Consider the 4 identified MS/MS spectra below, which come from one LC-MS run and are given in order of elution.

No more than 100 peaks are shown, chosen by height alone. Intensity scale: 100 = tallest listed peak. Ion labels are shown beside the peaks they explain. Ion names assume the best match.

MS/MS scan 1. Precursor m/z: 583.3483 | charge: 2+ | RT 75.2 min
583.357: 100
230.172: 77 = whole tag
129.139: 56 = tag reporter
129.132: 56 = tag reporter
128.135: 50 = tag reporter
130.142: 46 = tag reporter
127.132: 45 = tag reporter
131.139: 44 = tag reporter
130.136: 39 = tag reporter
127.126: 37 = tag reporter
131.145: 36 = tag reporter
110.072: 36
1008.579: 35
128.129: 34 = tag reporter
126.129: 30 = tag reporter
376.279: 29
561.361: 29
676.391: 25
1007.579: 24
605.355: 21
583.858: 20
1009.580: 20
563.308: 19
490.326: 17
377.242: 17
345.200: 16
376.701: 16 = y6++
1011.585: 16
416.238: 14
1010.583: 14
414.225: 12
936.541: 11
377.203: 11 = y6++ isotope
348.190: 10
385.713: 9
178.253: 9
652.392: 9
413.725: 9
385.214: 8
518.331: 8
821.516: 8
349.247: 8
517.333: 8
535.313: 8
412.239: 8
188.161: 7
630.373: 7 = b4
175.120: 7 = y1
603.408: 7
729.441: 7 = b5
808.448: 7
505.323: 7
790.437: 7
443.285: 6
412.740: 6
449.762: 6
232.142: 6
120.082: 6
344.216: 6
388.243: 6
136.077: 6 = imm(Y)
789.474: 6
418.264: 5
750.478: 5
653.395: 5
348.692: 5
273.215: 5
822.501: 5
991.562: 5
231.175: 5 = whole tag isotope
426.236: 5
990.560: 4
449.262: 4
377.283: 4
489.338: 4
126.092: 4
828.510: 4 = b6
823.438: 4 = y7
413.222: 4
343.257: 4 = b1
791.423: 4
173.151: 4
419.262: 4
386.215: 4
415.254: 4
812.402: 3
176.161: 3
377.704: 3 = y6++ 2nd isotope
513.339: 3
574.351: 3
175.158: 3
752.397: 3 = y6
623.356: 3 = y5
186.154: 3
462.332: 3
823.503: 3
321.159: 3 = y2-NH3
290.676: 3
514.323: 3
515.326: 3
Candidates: {"(tmt)-LAESVVYR": 0.90}
Residues whose order the peaks leave open: none

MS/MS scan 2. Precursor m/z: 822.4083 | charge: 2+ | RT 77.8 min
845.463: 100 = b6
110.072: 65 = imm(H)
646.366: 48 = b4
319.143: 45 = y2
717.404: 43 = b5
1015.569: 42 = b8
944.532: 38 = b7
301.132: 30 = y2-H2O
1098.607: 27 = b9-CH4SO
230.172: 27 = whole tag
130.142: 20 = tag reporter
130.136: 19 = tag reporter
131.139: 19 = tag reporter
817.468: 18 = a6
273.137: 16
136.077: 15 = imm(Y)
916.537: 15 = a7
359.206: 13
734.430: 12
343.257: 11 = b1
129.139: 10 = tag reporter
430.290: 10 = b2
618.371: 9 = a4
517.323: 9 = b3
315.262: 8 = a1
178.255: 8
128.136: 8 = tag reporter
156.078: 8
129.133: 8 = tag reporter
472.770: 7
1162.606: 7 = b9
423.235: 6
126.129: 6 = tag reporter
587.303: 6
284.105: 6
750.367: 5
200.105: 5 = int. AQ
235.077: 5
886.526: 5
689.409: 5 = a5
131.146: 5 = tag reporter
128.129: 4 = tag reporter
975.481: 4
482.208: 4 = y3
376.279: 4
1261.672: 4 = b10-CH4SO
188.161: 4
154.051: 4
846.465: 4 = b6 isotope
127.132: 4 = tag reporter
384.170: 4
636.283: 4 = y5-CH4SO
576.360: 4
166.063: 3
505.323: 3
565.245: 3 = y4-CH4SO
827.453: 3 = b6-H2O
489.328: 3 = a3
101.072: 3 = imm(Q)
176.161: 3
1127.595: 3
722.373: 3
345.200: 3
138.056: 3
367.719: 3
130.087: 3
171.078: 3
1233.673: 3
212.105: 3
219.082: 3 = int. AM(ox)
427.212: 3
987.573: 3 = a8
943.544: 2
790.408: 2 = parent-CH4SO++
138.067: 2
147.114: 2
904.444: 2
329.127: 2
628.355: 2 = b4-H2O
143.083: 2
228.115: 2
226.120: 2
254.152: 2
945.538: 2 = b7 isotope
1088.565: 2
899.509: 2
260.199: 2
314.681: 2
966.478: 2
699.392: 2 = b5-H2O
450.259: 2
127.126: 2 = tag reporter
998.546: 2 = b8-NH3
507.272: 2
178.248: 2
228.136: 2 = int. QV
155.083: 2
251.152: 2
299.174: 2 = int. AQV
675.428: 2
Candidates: {"(tmt)-LSSEAQVAM(ox)YHY": 0.99}
Residues whose order the peaks leave open: H11-Y12

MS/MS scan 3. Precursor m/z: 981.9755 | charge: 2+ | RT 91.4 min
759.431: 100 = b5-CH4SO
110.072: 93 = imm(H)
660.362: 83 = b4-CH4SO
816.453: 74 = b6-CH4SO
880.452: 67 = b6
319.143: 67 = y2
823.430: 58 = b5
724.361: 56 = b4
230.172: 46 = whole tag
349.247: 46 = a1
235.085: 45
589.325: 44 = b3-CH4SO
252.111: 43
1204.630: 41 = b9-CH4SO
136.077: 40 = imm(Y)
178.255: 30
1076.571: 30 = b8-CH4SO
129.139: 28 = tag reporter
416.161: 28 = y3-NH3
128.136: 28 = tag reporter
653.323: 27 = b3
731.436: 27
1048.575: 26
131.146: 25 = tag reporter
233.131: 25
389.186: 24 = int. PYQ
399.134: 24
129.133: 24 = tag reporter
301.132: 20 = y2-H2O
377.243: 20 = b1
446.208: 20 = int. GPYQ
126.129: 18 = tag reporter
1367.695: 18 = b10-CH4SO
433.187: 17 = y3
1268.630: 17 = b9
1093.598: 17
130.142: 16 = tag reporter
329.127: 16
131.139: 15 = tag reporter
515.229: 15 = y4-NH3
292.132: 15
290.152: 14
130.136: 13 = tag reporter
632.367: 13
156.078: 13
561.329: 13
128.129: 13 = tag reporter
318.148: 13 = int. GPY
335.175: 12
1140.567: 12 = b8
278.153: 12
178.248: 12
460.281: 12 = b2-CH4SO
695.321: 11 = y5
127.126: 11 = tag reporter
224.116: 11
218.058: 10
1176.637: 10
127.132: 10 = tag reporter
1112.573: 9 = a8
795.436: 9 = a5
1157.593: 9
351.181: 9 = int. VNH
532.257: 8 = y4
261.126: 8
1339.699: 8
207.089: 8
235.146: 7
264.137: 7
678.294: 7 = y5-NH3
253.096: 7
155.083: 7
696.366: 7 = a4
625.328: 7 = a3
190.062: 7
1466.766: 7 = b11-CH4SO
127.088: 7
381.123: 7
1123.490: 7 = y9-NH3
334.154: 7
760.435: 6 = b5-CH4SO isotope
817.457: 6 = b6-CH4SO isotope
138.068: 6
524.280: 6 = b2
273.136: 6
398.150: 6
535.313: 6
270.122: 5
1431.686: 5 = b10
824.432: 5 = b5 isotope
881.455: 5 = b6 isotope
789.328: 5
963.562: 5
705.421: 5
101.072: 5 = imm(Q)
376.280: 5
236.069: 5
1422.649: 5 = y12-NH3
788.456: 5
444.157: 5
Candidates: {"(tmt)-FM(ox)EAVGPYQYVNHY": 0.99}
Residues whose order the peaks leave open: P7-Y8, H13-Y14

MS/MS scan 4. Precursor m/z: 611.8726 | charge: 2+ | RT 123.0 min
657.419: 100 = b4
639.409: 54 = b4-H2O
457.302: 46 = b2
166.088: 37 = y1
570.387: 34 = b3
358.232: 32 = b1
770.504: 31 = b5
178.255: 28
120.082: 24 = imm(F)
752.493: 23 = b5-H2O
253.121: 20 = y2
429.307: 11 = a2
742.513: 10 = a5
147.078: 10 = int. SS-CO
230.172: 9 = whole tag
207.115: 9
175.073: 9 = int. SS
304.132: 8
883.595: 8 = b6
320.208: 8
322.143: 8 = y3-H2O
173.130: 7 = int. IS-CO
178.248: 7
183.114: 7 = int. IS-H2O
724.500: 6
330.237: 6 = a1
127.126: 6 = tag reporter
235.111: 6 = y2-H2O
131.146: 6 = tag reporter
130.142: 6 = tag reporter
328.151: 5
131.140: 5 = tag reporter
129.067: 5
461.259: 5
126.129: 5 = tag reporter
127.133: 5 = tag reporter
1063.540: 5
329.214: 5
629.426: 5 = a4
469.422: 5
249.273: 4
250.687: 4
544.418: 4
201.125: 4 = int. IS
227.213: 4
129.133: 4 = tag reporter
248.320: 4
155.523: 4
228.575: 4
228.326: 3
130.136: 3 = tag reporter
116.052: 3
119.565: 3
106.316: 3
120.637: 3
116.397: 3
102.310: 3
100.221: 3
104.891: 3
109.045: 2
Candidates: {"(tmt)-QVISIISSF": 0.99}
Residues whose order the peaks leave open: none

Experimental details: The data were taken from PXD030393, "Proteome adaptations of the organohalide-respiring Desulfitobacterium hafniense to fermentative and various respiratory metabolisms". Species: Desulfitobacterium hafniense DCB-2. Conditions of this sample: strain: DCB-2; material: cells; extract: OFF-Gel peptide fraction; fraction: 05. Proteins were subjected to digestion with trypsin. The instrument was Orbitrap Fusion Lumos, and the fragmentation method was HCD.